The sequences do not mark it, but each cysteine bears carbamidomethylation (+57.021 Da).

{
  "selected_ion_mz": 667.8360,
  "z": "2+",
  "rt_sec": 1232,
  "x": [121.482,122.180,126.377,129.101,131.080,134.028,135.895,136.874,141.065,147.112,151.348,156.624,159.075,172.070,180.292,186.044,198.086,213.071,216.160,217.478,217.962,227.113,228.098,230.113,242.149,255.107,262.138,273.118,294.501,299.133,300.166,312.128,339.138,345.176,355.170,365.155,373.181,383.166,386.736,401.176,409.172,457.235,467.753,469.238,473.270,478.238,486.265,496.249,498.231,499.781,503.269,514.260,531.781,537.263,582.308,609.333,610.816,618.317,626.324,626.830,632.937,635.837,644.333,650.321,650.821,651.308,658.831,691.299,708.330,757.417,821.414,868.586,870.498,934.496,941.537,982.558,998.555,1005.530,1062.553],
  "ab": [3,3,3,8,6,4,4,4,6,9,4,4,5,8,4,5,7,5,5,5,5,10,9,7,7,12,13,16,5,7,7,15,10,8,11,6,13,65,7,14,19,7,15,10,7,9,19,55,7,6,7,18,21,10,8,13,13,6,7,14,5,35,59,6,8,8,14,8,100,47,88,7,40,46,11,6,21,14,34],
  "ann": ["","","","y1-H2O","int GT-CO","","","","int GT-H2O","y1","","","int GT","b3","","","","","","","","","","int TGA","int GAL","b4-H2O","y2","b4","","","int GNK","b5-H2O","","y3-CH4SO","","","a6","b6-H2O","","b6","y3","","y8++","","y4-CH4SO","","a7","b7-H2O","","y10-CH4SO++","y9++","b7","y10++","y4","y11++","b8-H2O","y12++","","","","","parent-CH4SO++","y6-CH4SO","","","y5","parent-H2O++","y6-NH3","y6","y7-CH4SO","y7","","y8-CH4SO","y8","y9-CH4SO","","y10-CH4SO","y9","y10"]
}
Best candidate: GGGTGALIGNKM[+15.9949]DK
Estimated probability: 0.99
Chemical formula: C54H95N17O20S
Monoisotopic mass: 1333.6660 Da
Precursor mass error: -6.4 ppm
Bond coverage: 12 of 13
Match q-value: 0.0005
From protein: OmpA/MotB domain protein (Fjoh_0258, A5FNC8)
Organism: Flavobacterium johnsoniae
Precursor neutral mass: 1333.657 Da
Residues whose order the peaks leave open: none

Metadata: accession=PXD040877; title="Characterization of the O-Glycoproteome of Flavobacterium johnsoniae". Sampled organism(s): Flavobacterium johnsoniae UW101. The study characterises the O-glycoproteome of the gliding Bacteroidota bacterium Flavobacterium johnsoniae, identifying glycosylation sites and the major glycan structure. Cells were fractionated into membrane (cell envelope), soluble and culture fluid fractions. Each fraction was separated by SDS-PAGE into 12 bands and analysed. Conditions of this sample: strain: UW101; material: soluble fraction; extract: SDS-PAGE gel bands, trypsin digest. Protein cleavage by trypsin. Instrument | Orbitrap Fusion Lumos.